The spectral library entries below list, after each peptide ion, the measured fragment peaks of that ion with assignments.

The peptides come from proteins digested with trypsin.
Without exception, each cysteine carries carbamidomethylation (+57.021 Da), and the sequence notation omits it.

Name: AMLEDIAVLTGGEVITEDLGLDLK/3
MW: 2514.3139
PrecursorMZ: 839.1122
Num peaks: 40
175.09 20 a2
185.17 9
187.07 14 internal-GE
201.12 15 internal-DI-28
203.09 28 b2
215.14 16 internal-LT
216.10 10 internal-TGG
229.12 16 internal-DI
243.13 12 internal-LE
244.09 16 internal-GGE
260.20 45 y2
286.14 33 internal-GEV
300.16 22 internal-DIA
316.17 14 b3
345.14 19 internal-TGGE
346.12 18 internal-TED
358.16 32 internal-LED
375.22 34 y3
399.23 31 internal-DIAV
444.21 16
458.23 9
486.27 9
488.31 13 y4
528.27 11
539.28 12
545.33 49 y5
557.29 9
560.24 11 b5
629.32 12
631.27 10
658.42 50 y6
673.32 15 b6
730.34 11
744.35 45 b7
773.44 45 y7
843.43 21 b8
857.43 12
902.48 29 y8
1003.53 100 y9
1116.62 59 y10
Conf.: 0.99

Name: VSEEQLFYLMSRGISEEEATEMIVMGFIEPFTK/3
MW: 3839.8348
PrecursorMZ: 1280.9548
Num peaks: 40
284.12 4
298.14 5 b3-18
346.13 10 internal-SEE
346.18 16 internal-PFT
353.18 4
369.14 6 internal-EEQ-18
387.15 4 internal-EEQ
395.23 9 y3
474.19 3 internal-SEEQ
474.27 7 y4-18
492.28 100 y4
569.26 4
573.25 5 b5
587.27 4
603.31 18 y5-18
621.33 15 y5
686.33 6 b6
734.41 5 y6
881.48 10 y7
938.50 44 y8
996.47 4 b8
1019.45 3
1069.54 26 y9
1132.56 4
1168.61 26 y10
1170.60 5
1282.69 5
1295.62 5
1366.65 4 y24^2
1412.73 4 y12
1441.67 7
1471.77 3
1483.72 4 b12
1540.77 6 b13
1554.75 10
1625.81 14 y14-17
1653.84 6 b14
1654.83 12
1725.78 4
1869.90 3 b16
Conf.: 0.99

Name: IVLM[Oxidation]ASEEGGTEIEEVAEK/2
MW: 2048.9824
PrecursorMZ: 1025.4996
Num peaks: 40
147.11 37 y1
169.13 8
173.13 25
175.12 28
180.10 79
185.16 56 a2
191.08 10 internal-M[Oxidation]A-28
197.13 26
201.12 17
213.16 100 b2
219.08 31 internal-M[Oxidation]A
226.12 9
244.10 8
258.14 10 y2-18
261.13 56 internal-LM[Oxidation]
296.20 9
306.11 9 internal-M[Oxidation]AS
326.24 46 b3
332.16 46 internal-LM[Oxidation]A
347.19 66 y3
360.20 12 internal-VLM[Oxidation]
431.23 12 internal-VLM[Oxidation]A
446.26 34 y4
462.27 13
473.28 12 b4
557.30 10 y5-18
575.30 21 y5
686.34 8 y6-18
698.30 8
704.35 48 y6
838.45 15
1057.58 8
1104.53 9 b11
1161.57 39 y11
1162.55 29
1290.62 22 y12
1419.66 10 y13
1506.69 20 y14
1577.72 10 y15
1578.75 13
Conf.: 0.99

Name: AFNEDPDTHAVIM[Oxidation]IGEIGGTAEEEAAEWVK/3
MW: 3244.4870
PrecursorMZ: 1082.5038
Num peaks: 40
226.08 10 internal-NE-18
233.13 21 internal-IM[Oxidation]-28
244.09 48 internal-NE
245.08 9 internal-ED
246.18 14 y2
261.13 49 internal-IM[Oxidation]
262.12 8 internal-FN
318.15 7 internal-M[Oxidation]IG
333.16 8 b3
359.12 7 internal-NED
432.26 33 y3
462.20 10 b4
463.26 7
522.23 15 internal-PDTHA
543.30 7 y4-18
561.30 13 y4
585.27 7
621.30 35 internal-PDTHAV
632.34 30 y5
703.38 28 y6
832.41 11 y7
881.41 30
962.47 8
994.50 9
997.47 12
1091.51 18
1098.44 9 b10
1099.47 24
1126.51 8
1161.54 14 y10
1197.52 100 b11
1310.60 36 b12
1319.61 19 y12
1376.64 78 y13
1378.63 11
1393.63 13 b13-64
1457.63 11 b13
1489.70 24 y14
1676.77 10
2762.50 12
Conf.: 0.99